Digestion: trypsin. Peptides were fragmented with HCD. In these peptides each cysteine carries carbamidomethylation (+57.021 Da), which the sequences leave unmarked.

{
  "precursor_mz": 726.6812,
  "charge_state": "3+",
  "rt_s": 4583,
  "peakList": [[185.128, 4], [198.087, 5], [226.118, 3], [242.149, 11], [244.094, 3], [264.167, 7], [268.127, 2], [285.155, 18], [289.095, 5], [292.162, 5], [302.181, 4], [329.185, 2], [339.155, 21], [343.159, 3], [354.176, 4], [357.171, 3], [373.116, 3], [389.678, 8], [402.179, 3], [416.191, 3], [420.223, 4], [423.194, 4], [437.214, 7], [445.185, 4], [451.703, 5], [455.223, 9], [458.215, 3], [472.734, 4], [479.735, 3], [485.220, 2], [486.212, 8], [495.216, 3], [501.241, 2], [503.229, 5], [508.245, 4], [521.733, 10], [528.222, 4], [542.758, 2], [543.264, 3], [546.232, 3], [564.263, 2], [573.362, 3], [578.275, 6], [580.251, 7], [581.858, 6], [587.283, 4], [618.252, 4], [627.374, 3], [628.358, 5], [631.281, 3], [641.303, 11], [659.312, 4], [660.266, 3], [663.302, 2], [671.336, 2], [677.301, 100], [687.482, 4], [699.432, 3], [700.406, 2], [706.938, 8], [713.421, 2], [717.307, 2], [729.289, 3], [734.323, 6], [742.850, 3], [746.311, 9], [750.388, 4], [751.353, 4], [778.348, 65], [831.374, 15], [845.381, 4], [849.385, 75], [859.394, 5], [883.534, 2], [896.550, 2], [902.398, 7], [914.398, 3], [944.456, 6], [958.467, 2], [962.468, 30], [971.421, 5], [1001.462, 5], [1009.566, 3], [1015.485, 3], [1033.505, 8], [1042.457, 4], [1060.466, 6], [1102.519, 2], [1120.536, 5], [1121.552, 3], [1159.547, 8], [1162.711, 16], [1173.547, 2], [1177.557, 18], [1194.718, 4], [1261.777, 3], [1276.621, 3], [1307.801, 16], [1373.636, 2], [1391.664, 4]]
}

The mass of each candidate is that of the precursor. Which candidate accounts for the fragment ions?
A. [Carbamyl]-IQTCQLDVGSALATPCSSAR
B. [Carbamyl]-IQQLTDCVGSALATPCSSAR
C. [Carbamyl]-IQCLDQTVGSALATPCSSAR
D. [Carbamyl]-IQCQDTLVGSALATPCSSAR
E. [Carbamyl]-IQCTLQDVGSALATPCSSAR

E; [Carbamyl]-IQCTLQDVGSALATPCSSAR. Counting the matched b and y ions gives 17 for A, 15 for B, 16 for C, 16 for D and 19 for E.

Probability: 99%
Fragment matches: 185.128: int. AL | 242.149: int. LQ | 244.094: int. QD | 268.127: b2-NH3 | 285.155: b2 | 289.095: int. QC | 339.155: y6++ | 343.159: int. QDV | 389.678: y7++ | 416.191: y8-H2O++ | 420.223: y4 | 445.185: b3 | 472.734: y9-H2O++ | 503.229: int. QCTL | 528.222: b4-H2O | 546.232: b4 | 580.251: y5 | 641.303: b5-H2O | 659.312: b5 | 677.301: y6 | 751.353: y15-H2O++ | 778.348: y7 | 831.374: y8-H2O | 849.385: y8 | 902.398: b7 | 944.456: y9-H2O | 962.468: y9 | 1001.462: b8 | 1033.505: y10 | 1102.519: y11-H2O | 1120.536: y11 | 1159.547: y12-H2O | 1177.557: y12 | 1276.621: y13 | 1373.636: y14-H2O | 1391.664: y14